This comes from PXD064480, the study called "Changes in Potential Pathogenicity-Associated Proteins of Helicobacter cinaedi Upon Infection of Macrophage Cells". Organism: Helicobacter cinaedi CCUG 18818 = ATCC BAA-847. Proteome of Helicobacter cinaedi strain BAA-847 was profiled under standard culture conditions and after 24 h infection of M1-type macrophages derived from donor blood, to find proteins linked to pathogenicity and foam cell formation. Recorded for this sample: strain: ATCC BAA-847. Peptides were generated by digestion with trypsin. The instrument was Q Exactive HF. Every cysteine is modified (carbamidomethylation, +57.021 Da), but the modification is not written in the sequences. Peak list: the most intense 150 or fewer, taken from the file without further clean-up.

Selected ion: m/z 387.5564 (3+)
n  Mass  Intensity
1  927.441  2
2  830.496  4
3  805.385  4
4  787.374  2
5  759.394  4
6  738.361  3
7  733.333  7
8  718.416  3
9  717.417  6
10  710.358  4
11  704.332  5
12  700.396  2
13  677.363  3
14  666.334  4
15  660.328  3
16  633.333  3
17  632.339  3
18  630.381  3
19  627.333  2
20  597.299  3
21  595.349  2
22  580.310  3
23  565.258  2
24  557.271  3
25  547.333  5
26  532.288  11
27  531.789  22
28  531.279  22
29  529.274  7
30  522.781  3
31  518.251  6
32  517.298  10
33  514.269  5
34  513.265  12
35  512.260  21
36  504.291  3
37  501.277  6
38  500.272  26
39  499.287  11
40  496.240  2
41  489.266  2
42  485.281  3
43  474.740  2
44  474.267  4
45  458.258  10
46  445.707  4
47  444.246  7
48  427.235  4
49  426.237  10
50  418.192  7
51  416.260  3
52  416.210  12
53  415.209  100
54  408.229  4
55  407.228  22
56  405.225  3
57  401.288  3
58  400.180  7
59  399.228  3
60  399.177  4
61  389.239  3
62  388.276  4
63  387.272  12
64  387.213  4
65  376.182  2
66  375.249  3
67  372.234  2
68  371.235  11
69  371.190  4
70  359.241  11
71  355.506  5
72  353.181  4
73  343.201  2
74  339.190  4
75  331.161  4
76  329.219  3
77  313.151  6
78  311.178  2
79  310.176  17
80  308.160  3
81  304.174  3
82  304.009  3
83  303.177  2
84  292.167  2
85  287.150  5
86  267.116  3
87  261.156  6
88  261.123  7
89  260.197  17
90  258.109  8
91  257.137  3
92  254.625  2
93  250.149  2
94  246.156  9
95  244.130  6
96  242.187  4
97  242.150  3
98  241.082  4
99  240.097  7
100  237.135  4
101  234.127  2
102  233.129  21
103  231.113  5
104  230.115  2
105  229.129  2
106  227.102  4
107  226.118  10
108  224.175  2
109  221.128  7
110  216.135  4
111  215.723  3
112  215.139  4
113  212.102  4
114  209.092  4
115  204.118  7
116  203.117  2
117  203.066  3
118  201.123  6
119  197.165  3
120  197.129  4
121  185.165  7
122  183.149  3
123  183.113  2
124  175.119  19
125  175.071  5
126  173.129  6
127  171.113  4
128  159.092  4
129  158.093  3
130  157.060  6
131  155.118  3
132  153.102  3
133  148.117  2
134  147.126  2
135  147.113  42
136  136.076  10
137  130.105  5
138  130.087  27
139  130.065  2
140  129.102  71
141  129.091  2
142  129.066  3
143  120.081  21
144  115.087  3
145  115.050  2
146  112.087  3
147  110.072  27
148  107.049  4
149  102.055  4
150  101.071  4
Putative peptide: SDKISIQEIK
Conf.: confident, 99%
Molecular formula: C50H89N13O18
Bonds covered: 8 of 9
Source protein: Anthranilate phosphoribosyltransferase (trpD, A0AAI8MMU8)
Protein positions: 31-40
Observed mass: 1159.647 Da
Peak assignments:
mz,ion
147.113,y(1)
260.197,y(2)
389.239,y(3)
517.298,y(4)
630.381,y(5)
717.417,y(6)
830.496,y(7)
203.066,b(2)
331.161,b(3)
444.246,b(4)
531.279,b(5)
129.102,y(1)-H2O
130.087,y(1)-NH3
242.187,y(2)-H2O
499.287,y(4)-H2O
500.272,y(4)-NH3
250.149,y(4)-H2O^2
313.151,b(3)-H2O
426.237,b(4)-H2O
257.137,b(5)-H2O^2
627.333,b(6)-NH3
175.071,a(2)
329.219,internal-KIS
353.181,internal-IQE-H2O
371.190,internal-IQE
101.071,immonium Q
102.055,immonium E
130.105,y(1)-H2O iso1
148.117,y(1) iso1
501.277,y(4)-NH3 iso1
718.416,y(6) iso1
Likely also present: TFRVEGDIAR, charge 3, m/z 388.54; its peaks: y(1) 175.119, y(2) 246.156, y(3) 359.241, b(3) 405.225, y(4) 474.267, b(4) 504.291, b(5) 633.333, y(6) 660.328, y(7) 759.394, b(7) 805.385